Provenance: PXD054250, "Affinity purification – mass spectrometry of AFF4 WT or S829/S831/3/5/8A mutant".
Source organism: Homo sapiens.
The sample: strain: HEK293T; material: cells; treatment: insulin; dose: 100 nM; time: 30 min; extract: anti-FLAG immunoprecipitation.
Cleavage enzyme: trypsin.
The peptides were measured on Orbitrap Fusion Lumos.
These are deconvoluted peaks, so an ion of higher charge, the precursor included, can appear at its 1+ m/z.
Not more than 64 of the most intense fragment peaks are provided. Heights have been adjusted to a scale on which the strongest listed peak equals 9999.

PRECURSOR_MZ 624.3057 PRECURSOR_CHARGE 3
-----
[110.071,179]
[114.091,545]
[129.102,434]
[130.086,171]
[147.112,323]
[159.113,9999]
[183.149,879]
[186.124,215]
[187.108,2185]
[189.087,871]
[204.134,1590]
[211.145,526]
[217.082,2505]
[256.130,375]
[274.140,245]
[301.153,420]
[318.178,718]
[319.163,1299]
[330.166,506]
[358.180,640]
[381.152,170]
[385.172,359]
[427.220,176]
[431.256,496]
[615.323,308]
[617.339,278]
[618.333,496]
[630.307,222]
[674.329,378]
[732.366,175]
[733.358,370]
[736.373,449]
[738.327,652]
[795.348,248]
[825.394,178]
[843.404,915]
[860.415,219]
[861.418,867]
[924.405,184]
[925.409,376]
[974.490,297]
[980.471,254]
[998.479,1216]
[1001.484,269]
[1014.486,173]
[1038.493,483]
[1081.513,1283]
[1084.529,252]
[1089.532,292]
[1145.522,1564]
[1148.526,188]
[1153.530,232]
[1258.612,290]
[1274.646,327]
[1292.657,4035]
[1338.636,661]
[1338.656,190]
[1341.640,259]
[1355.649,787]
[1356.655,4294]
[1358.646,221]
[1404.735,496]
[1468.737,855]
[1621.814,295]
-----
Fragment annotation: immonium H (110.07); y1-H2O (129.10); y1-NH3 (130.09); y1 (147.11); a2 (159.11); internal-LP-CO (183.15); y2-H2O (186.12); b2 (187.11); internal-SE-CO (189.09); y2 (204.13); internal-LP (211.15); internal-SE (217.08); b3-H2O (256.13); b3 (274.14); y3-NH3 (301.15); y3 (318.18); internal-SEL (330.17); y6-NH3(2+) (358.18); b4-H2O (385.17); internal-SELP (427.22); y4 (431.26); y5 (617.34); y6 (732.37); b14-H2O(2+) (825.39); y7-H2O (843.40); y7 (861.42); y8-H2O (980.47); y8 (998.48); y9-CH4SO (1081.51); y9 (1145.52); y10 (1258.61); y11-NH3 (1338.64); y11 (1355.65); y12-CH4SO (1404.74); y12 (1468.74)
Best candidate: SVSELPIM[Oxidation]HQ[Deamidated]DWLNGK (confidence 0.60); else SVSELPIM[Oxidation]HQDWLN[Deamidated]GK (confidence 0.35)
Precursor neutral mass: 1869.895 Da